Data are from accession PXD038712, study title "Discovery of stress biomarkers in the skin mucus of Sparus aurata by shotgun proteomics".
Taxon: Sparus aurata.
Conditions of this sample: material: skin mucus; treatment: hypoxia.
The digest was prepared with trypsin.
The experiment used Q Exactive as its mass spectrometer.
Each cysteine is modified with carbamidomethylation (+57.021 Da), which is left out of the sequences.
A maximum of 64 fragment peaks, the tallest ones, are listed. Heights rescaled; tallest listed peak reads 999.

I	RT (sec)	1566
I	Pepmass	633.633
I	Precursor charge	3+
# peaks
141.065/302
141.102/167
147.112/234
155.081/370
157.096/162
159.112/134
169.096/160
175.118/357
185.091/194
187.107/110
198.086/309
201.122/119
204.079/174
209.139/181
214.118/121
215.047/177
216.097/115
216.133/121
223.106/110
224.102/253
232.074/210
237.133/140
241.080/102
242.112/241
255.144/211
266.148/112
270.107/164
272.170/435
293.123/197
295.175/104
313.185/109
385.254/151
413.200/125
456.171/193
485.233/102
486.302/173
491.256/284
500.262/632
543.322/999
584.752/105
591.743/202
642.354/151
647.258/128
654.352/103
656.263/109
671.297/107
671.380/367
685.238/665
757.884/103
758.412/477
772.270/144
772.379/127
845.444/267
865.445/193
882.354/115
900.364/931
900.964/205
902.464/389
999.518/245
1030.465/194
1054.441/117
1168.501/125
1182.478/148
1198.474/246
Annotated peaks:
  175.118 y_1 +R
  272.170 y_2 +P
  385.254 y_3 +L
  486.302 y_4 +T
  543.322 y_5 +G
  671.380 y_6 +Q
  758.412 y_7 +S
  845.444 y_8 +S
  902.464 y_9 +G
  999.518 y_10 +P
  500.262 y_10^2
  216.133 b_2 +KS
  313.185 b_3 +P
  157.096 b_3^2
  485.233 b_5 +GD
  671.297 b_7 +AD
  900.364 b_10 +GGD
  1054.441 b_12 +PG
  255.144 y_2-17
  654.352 y_6-17
  491.256 y_10-18^2
  295.175 b_3-18
  882.354 b_10-18
  155.081 internal PG
  185.091 internal SP
  198.086 internal SQ-18
  216.097 internal SQ
  224.102 internal SPG-18
  242.112 internal SPG
  270.107 internal PGD
  456.171 internal PGDAD
Assignment: KSPGDADGGDPGSSQGTLPR [99%]
Calculated monoisotopic mass: 1897.8766 Da | Cleavages seen: 14 of 19 | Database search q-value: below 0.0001 | Protein match: Uncharacterized LOC115591284 (LOC115591284, A0A671UTC1) | Taxon: Sparus aurata | Neutral mass: 1897.877 Da | Order not fixed by the main ion series: K1-S2, G4-D5, A6-D7, G8-D10